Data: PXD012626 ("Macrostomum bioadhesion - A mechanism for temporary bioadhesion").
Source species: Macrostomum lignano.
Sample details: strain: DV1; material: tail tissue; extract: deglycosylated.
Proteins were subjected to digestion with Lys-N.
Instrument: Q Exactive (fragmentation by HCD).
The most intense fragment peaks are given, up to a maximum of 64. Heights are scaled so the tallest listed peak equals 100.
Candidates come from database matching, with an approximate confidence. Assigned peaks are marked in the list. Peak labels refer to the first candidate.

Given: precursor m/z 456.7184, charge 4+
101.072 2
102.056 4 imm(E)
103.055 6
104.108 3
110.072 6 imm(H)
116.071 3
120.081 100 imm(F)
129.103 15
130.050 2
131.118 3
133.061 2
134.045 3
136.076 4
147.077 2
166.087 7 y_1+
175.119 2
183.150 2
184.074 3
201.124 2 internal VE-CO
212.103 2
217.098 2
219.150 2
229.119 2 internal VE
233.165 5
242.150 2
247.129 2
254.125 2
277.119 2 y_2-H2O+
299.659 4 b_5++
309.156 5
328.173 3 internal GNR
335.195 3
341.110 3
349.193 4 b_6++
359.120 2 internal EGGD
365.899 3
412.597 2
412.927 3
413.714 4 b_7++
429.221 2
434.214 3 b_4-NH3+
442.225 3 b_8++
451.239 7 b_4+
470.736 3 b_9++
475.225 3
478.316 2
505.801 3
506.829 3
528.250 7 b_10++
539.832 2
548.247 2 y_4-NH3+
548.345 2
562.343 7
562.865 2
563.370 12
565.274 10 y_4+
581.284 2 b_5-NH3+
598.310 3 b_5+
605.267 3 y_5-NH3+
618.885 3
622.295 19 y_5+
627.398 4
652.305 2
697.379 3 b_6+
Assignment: KANHFVEGGDFGNREF (99%)
Modifications: none
Molecular formula: C81H114N24O25
Calculated mass: 1822.8387 Da
Precursor mass error: +3.2 ppm
Explained intensity: 60%
Bond coverage: 10 of 15
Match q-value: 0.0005
Observed mass: 1822.844 Da
Termini: one end was not made by the enzyme